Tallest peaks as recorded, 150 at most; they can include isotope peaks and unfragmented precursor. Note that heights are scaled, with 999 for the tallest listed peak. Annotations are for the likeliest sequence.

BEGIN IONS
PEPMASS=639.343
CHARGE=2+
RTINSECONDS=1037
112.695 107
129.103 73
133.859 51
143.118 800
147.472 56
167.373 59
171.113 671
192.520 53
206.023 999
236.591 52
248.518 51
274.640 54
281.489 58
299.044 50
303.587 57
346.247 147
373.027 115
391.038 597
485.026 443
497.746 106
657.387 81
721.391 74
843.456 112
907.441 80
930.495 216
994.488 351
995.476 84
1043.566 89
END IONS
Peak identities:
m/z 129.103: y1-H2O
m/z 143.118: a2
m/z 171.113: b2
m/z 346.247: y3
m/z 497.746: y9^2
m/z 721.391: y6
m/z 843.456: y8-CH4SO
m/z 930.495: y9-CH4SO
m/z 994.488: y9
m/z 1043.566: y10-CH4SO
Best candidate: AVLSGEEM[+15.9949]VKAK
Match confidence: 90%
Formula: C54H96N14O19S; Monoisotopic mass: 1276.6697 Da; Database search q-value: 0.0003; Protein's organism: Pyrococcus furiosus; Stretches of unproven order: A1-V2, S4-E6, E7-V9, K10-K12

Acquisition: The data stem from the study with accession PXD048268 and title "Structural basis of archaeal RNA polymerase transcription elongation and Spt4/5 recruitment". The sample was obtained from Pyrococcus furiosus. The sample: strain: HisOnly; material: His-tag affinity eluate from cell lysate; genotype: plasmid expressing 6xHis-tag only; treatment: pulldown bait: His-tag only (control); time: 12 hours growth; medium: half-strength SME with yeast extract, peptone, pyruvate; setting: 95 °C, anaerobic. Digestion: trypsin. Instrument: Q Exactive HF.